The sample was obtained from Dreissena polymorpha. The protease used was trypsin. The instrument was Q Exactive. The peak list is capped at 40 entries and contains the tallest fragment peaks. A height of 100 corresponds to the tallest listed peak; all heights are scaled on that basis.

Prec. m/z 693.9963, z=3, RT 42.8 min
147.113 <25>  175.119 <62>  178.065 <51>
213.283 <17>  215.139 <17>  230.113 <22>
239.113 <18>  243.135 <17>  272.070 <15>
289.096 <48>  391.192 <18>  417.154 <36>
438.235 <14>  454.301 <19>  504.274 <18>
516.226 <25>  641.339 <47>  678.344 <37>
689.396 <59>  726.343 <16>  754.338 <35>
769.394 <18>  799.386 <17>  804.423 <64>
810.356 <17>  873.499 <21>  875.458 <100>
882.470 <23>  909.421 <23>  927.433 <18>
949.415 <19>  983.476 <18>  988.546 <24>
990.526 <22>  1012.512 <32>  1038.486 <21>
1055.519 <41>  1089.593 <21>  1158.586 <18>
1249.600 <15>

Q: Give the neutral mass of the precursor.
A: 2078.967 Da, which is the difference m/z − 1.00728 multiplied by 3.

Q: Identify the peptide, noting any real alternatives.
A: C(cam)QQVIDSC(cam)TIAN(deam)GKITDR, 99%

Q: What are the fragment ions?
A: {"175.119": "y1", "215.139": "int. TI", "272.070": "b2-NH3", "289.096": "b2", "391.192": "y3", "417.154": "b3", "438.235": "y8++", "504.274": "y4", "516.226": "b4", "689.396": "y6", "726.343": "y13++", "804.423": "y7", "875.458": "y8", "988.546": "y9", "1089.593": "y10", "1249.600": "y11"}

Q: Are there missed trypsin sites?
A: n = 1; after K14.

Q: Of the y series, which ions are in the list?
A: y1, y3, y4, y6, y7, y8, y9, y10, y11 and y13.

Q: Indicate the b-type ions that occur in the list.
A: b2, b3 and b4.

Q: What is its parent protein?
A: Uncharacterized protein (DPMN_152533, A0A9D4FJQ2), residues 694 to 711; it is shared, with other genes numbering 1.